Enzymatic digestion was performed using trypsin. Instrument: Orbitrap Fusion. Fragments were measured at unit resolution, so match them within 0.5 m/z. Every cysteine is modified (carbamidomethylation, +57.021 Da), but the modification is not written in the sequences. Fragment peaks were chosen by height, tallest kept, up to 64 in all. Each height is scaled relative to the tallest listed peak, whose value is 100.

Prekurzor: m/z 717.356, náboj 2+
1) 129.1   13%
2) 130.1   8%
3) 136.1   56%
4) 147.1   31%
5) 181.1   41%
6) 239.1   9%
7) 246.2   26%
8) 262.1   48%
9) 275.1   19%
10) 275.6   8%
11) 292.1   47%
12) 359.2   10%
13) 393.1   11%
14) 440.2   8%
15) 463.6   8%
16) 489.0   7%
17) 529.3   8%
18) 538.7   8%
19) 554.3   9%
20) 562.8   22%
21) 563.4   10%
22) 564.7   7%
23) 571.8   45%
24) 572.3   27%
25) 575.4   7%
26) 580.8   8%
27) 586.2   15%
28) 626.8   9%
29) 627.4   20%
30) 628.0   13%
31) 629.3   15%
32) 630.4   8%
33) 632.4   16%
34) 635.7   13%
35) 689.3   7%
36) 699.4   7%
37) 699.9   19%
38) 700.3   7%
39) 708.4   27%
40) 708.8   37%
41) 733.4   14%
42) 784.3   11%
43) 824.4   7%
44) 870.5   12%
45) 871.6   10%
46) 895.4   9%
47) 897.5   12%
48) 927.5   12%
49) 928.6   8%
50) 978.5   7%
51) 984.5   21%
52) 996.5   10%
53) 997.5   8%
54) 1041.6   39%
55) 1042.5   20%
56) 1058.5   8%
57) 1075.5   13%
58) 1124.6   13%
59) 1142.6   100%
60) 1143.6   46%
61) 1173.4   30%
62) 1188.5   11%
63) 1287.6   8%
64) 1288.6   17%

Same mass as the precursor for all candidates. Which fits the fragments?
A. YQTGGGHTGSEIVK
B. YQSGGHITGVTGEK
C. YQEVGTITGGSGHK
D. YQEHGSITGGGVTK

Chosen: A (YQTGGGHTGSEIVK). Count of matched b and y ions: 20 for A, 7 for B, 6 for C and 6 for D.

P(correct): 99%
Fragment annotation: 129.1 -> y1-H2O, 147.1 -> y1, 246.2 -> y2, 275.1 -> b2-NH3, 292.1 -> b2, 359.2 -> y3, 393.1 -> b3, 562.8 -> y12-H2O^2, 571.8 -> y12^2, 575.4 -> y5, 626.8 -> y13-H2O^2, 632.4 -> y6, 708.4 -> precursor-H2O^2, 733.4 -> y7, 784.3 -> b8-H2O, 870.5 -> y8, 927.5 -> y9, 928.6 -> y9 13C, 984.5 -> y10, 1041.6 -> y11, 1042.5 -> y11 13C, 1058.5 -> b11-NH3, 1075.5 -> b11, 1124.6 -> y12-H2O, 1142.6 -> y12, 1143.6 -> y12 13C, 1188.5 -> b12, 1287.6 -> b13